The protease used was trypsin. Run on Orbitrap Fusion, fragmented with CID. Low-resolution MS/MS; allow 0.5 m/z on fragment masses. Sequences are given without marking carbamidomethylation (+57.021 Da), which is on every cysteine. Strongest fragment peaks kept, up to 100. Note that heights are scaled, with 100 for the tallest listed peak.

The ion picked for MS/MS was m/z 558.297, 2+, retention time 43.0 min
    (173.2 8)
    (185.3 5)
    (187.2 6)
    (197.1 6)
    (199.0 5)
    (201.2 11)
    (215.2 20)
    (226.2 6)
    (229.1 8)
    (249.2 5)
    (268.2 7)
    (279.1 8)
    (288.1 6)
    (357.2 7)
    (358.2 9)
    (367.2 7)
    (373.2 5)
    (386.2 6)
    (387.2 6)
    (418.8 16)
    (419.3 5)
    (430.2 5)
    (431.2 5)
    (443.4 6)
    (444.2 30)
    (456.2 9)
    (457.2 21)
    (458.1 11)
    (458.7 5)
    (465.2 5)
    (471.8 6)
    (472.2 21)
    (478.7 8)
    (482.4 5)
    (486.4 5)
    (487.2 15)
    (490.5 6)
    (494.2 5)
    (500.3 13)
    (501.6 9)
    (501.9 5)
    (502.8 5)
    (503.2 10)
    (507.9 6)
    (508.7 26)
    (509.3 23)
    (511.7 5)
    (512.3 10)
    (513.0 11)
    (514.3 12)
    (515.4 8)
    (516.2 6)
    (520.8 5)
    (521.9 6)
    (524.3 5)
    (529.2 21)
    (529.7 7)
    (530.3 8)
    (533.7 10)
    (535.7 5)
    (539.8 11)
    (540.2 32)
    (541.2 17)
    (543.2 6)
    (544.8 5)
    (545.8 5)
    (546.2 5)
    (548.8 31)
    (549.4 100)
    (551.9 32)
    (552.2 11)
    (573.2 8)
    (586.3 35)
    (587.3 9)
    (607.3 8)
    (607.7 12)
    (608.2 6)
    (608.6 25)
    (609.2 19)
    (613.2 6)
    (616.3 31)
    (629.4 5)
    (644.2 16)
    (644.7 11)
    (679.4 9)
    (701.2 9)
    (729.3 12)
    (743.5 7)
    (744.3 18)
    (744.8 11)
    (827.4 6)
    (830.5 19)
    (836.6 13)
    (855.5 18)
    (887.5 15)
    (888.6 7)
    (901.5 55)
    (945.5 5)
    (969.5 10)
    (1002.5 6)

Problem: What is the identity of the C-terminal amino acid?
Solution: Lysine, written K.

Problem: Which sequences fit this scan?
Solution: ITATLENPEK [0.99]

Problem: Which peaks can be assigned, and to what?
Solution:
a2: 187.2
b2-H2O: 197.1
b2: 215.2
b3-H2O: 268.2
y3: 373.2
b4: 387.2
b5-H2O: 482.4
y4: 487.2
b5: 500.3
precursor-H2O++: 549.4
y5: 616.3
b6: 629.4
y6: 729.3
b7: 743.5
y7: 830.5
y8: 901.5
b9: 969.5
y9: 1002.5

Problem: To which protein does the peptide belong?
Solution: RNA polymerase-associated protein LEO1 (AB1Y20_019354, A0AB34JRI0), residues 236 to 245.

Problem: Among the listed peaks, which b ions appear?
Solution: b2, b4, b5, b6, b7 and b9.

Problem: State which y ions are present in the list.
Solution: y3, y4, y5, y6, y7, y8 and y9.